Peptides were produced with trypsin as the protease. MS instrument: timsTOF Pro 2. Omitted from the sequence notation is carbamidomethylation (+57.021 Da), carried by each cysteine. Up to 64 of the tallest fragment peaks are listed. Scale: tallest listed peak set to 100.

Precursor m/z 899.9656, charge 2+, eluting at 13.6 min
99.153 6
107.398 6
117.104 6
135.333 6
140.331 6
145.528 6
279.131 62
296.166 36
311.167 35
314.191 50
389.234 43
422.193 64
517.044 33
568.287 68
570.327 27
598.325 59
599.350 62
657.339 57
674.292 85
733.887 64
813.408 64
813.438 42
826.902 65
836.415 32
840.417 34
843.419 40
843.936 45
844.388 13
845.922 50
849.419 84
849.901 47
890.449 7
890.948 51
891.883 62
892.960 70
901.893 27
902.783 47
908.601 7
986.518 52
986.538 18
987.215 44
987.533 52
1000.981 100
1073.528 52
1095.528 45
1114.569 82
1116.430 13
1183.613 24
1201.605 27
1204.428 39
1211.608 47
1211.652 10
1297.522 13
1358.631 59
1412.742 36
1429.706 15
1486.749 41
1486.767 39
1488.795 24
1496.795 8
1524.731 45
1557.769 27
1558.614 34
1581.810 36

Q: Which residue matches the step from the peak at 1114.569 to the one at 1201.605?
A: The two peaks differ by 87.036; this matches serine (S), residue mass 87.032.

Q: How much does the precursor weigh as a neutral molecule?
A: The value is 1797.917 Da, the product of (m/z − 1.00728) and 2.

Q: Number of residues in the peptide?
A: A total of 16 residues.

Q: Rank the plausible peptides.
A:
1. IQAGEVSQPSREQLEK: 0.99

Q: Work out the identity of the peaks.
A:
389.234 y3
986.518 y8
1114.569 y9
1201.605 y10
1429.706 y12
1486.749 y13
1557.769 y14
843.419 y15++
598.325 b6
813.408 b8
826.902 b15++
1183.613 y10-H2O
296.166 b3-NH3
568.287 b11-H2O++
890.948 precursor-H2O++

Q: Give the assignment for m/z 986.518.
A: m/z 986.518 is assigned as y8, that is, the last 8 residues (PSREQLEK), charge 1+.